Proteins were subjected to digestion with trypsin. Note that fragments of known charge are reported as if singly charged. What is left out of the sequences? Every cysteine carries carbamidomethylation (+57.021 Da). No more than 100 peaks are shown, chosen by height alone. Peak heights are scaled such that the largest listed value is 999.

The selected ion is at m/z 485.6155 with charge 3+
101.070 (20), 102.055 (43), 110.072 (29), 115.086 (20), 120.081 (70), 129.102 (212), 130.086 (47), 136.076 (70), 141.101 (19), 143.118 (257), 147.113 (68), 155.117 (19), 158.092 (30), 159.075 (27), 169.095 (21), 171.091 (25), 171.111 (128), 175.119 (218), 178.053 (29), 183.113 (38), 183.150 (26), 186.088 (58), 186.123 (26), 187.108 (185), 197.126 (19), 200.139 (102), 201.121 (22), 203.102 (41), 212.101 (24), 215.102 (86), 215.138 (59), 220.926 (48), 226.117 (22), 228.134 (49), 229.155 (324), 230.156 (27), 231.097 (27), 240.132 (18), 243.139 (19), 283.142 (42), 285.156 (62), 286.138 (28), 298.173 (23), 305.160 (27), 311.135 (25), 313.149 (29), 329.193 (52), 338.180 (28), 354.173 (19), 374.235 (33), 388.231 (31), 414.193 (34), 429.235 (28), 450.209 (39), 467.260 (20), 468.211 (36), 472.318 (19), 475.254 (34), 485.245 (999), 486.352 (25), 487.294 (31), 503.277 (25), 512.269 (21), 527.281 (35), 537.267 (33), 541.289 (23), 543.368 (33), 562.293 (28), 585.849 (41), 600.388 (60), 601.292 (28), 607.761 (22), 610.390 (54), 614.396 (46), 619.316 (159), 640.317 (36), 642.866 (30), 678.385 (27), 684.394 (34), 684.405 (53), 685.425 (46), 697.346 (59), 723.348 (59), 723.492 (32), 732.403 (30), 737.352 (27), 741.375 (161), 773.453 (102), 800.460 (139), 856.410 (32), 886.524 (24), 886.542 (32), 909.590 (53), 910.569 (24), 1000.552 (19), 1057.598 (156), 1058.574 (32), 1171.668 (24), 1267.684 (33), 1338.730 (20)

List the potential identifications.
1. VANLGNLGDKVNIK (prob. 99%)

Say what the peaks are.
y1 147.113, y3 374.235, y7 773.453, y8 886.542, y10 1057.598, y11++ 585.849, y12++ 642.866, y13++ 678.385, b2 171.111, b3 285.156, y1-H2O 129.102, y1-NH3 130.086, y12-NH3 1267.684, y13-NH3 1338.730, a2 143.118, int LGD 286.138

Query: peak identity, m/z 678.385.
Peak at m/z 678.385, assigned y13++: the last 13 residues (ANLGNLGDKVNIK), charge 2+.